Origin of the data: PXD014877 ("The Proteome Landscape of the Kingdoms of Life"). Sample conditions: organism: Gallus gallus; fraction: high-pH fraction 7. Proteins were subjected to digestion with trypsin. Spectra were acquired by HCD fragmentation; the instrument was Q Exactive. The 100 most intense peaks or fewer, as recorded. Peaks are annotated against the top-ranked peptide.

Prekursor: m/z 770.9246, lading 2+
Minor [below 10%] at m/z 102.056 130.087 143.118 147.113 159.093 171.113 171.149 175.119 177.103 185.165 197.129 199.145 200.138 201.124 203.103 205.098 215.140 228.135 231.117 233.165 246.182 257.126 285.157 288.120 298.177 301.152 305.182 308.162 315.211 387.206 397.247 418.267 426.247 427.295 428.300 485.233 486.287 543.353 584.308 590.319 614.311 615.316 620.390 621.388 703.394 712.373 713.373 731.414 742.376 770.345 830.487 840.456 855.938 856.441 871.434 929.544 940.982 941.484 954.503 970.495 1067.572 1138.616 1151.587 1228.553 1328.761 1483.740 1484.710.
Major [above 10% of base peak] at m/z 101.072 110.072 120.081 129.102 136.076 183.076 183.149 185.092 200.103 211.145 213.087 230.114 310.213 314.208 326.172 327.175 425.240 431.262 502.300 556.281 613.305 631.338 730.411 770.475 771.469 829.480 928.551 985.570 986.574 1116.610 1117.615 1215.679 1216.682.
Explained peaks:
147.113 y(1)
246.182 y(2)
431.262 y(4)
502.300 y(5)
631.338 y(6)
730.411 y(7)
829.480 y(8)
928.551 y(9)
985.570 y(10)
1116.610 y(11)
1215.679 y(12)
1328.761 y(13)
213.087 b(2)
326.172 b(3)
425.240 b(4)
556.281 b(5)
613.305 b(6)
712.373 b(7)
129.102 y(1)-18
130.087 y(1)-17
308.162 b(3)-18
185.092 a(2)
298.177 a(3)
397.247 a(4)
171.149 internal-VV-28
183.149 internal-PI-28
199.145 internal-VV
200.138 internal-QV-28
211.145 internal-PI
228.135 internal-QV
231.117 internal-VM
257.126 internal-AGQ
285.157 internal-GQV
310.213 internal-PIV
387.206 internal-VMGV
101.072 imm(Q)
102.056 imm(E)
327.175 b(3) iso1
426.247 b(4) iso1
614.311 b(6) iso1
713.373 b(7) iso1
731.414 y(7) iso1
830.487 y(8) iso1
986.574 y(10) iso1
1117.615 y(11) iso1
1216.682 y(12) iso1
Candidate: DPIVMGVVVEAGQVK
Conf.: very high
Not ruled out: none close
Modified residues: none; Theoretical neutral mass: 1539.8331 Da; Precursor mass error: +1.0 ppm; Neutral mass: 1539.835 Da; Order taken from the database: D1-P2, G12-Q13